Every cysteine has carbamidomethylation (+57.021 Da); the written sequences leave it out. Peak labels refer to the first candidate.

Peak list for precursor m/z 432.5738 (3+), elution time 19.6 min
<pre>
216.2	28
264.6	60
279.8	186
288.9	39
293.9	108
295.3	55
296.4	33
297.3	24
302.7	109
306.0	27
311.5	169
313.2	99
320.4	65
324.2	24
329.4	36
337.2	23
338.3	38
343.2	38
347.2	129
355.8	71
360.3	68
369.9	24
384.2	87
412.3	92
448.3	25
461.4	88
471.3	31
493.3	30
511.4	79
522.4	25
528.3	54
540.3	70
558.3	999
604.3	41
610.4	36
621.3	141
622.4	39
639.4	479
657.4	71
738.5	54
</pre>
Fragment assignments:
- 279.8: y5^2
- 311.5: b6-H2O^2 or b6-NH3^2
- 313.2: b9^3
- 329.4: y6^2
- 337.2: b3
- 343.2: y3-NH3
- 360.3: y3
- 369.9: b7^2
- 461.4: y4
- 493.3: b5-H2O
- 511.4: b5
- 540.3: y5-H2O
- 558.3: y5
- 621.3: b6-H2O
- 639.4: b6
- 657.4: y6
- 738.5: b7
Candidates, best first:
1. KHASSQVPTNVK: 99%
Modified residues: none | Molecular formula: C55H94N18O18 | Calculated mass: 1294.6993 Da | Error: +0.2 ppm | Matched intensity: 68% | Bonds covered: 6 of 11 | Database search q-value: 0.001 | Measured neutral mass: 1294.700 Da

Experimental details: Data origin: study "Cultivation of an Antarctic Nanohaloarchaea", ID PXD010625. Conditions of this sample: run type: fraction series; organism: Candidatus Nanohaloarchaeum antarcticus with Halorubrum lacusprofundi (enrichment co-culture); material: cells (whole cell protein extract); extract: SDS-PAGE gel slice, in-gel trypsin digest; fraction: gel slice below 52 kDa. Enzyme used for proteolysis: trypsin. Instrument = Orbitrap Fusion Lumos. The fragment scans are low resolution (about ±0.5 m/z).